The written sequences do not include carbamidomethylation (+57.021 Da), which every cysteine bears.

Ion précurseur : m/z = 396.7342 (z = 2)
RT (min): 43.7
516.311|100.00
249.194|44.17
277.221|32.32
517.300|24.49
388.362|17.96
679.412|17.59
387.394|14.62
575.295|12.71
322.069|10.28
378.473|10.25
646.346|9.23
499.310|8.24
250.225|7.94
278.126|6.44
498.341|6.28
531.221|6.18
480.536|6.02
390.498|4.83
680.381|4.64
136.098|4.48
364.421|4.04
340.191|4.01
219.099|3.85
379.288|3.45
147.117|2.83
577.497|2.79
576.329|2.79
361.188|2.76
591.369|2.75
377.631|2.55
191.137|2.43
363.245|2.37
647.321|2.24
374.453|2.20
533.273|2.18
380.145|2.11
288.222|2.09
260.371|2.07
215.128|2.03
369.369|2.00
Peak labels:
* 147.12 = y1
* 340.19 = y6(2+)
* 516.31 = y5
* 533.27 = b5
* 646.35 = b6
Interpretation: LYGAQIK
Conf.: moderate, 70%
Not ruled out: another sequence or form (very low, 30%)

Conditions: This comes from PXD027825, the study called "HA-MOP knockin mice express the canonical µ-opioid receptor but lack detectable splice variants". The sample was prepared from Mus musculus. HA-tagged mu-opioid receptor (HA-MOP) knock-in mice were used to immunoisolate the receptor from brain, to map agonist-induced phosphorylation and to look for peptides of proposed C-terminal splice variants. Mice received saline, morphine, fentanyl or etonitazene, and the HA-MOP gel band of each brain immunoprecipitate was analysed by repeated nanoLC-MS/MS injections. Sample details: material: brain HA immunoprecipitate, HA-MOP gel band; genotype: HA-MOP knock-in (HA-tagged Oprm1); treatment: etonitazene; dose: 30 µg/kg i.p; time: 30 min; extract: anti-HA immunoprecipitation, in-gel tryptic digest. Cleaved with trypsin. Instrument = LTQ Orbitrap Velos; fragmentation = CID.